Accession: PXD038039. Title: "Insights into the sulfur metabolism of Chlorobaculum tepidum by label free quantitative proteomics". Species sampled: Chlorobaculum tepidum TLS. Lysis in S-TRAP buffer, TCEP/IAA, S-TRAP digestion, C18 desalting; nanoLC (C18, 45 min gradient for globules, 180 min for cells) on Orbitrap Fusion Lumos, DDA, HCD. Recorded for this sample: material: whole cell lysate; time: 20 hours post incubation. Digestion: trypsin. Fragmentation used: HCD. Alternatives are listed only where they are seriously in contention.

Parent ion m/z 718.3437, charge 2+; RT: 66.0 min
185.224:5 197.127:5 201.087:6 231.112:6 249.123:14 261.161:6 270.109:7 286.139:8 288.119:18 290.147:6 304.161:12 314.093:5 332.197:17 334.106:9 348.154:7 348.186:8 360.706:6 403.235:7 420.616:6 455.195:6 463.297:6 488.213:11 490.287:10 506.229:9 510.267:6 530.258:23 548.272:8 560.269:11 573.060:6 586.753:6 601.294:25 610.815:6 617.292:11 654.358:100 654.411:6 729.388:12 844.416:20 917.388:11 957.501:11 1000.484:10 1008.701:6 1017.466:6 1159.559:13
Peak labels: 304.161 [y2 +ER], 530.258 [y4 +PE], 601.294 [y5 +A], 729.388 [y6 +K], 844.416 [y7 +D], 957.501 [y8 +I], 1159.559 [y10 +SD], 249.123 [a2]
Top candidate: EFSDIDKAPEER
Certainty: 90%
Not ruled out: n/a
Modified residues: none; Chemical formula: C61H94N16O24; Matched intensity: 26%; Bonds covered: 7 of 11; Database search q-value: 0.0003; Source protein: Elongation factor Tu (tuf, Q8KAH0); Measured neutral mass: 1434.673 Da